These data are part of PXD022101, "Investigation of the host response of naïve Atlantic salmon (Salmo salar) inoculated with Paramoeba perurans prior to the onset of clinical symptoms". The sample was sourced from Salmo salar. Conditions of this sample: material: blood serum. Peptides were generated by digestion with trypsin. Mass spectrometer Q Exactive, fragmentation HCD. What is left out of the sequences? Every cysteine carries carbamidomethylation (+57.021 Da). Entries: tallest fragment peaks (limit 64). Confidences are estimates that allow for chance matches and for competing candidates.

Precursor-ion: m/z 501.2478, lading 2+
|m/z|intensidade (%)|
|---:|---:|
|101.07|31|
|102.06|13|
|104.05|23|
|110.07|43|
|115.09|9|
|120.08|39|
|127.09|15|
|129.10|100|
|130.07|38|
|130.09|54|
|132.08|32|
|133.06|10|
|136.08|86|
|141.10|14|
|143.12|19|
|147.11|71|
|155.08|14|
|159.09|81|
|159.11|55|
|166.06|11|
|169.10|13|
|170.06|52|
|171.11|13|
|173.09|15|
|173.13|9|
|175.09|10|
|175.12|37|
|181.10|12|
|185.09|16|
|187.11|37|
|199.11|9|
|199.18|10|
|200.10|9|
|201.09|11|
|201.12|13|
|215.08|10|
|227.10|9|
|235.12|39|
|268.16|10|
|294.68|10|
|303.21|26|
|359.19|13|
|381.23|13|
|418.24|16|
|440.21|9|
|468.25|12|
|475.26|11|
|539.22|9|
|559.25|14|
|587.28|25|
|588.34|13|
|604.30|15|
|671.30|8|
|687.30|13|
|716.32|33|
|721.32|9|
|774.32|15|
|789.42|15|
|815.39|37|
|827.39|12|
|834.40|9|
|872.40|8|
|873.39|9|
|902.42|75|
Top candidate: unassigned
Observed mass: 1000.481 Da